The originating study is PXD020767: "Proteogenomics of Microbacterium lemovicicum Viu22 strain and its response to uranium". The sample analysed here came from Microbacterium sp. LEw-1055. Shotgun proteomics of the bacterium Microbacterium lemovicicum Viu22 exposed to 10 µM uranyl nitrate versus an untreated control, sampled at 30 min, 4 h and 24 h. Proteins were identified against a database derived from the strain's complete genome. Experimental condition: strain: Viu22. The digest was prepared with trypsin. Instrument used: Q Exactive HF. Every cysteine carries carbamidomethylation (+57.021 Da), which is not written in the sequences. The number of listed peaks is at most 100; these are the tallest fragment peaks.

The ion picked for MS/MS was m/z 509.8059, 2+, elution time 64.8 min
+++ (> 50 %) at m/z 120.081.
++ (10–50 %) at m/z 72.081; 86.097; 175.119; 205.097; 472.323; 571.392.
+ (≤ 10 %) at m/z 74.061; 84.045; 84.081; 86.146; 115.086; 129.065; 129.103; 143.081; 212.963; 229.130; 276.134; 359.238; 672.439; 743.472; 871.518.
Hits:
* FGAATVILAR | 50%
* FGAATVLLAR | 50%
Measured neutral mass: 1017.597 Da
Fragment ions, assuming the first: 72.081 = imm. V, 74.061 = imm. T, 86.097 = imm. L/I, 115.086 = internal AA-CO, 120.081 = imm. F, 129.065 = internal GA, 143.081 = internal AA, 175.119 = y1, 205.097 = b2, 229.130 = y2-NH3, 276.134 = b3, 359.238 = y3, 472.323 = y4, 571.392 = y5, 672.439 = y6, 743.472 = y7